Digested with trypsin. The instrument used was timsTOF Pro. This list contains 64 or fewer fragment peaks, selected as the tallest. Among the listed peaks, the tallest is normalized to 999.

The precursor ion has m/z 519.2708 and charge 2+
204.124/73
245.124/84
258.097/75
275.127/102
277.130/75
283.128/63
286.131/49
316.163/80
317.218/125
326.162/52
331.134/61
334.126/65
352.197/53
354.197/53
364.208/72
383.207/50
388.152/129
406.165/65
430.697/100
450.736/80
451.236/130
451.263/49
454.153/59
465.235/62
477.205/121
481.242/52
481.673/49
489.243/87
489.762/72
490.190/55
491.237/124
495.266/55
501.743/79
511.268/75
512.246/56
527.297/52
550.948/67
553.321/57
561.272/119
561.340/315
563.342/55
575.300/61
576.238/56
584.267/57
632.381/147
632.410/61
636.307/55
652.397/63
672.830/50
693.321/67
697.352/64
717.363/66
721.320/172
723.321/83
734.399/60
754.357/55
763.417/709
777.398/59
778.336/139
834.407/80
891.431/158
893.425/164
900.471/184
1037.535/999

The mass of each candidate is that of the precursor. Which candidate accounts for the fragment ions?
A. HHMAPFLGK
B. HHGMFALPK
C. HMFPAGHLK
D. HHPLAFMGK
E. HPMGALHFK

A, namely HHMAPFLGK. The matched b and y ions number 12 for A, 5 for B, 5 for C, 6 for D and 3 for E.

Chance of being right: 99%
Peaks accounted for: y3 (317.218); y5 (561.340); y6 (632.381); y7 (763.417); y8 (900.471); y8^2 (450.736); b2 (275.127); b3 (406.165); b4 (477.205); b6 (721.320); b7 (834.407); b8 (891.431); b3-18 (388.152); precursor (1037.535); int. APF (316.163)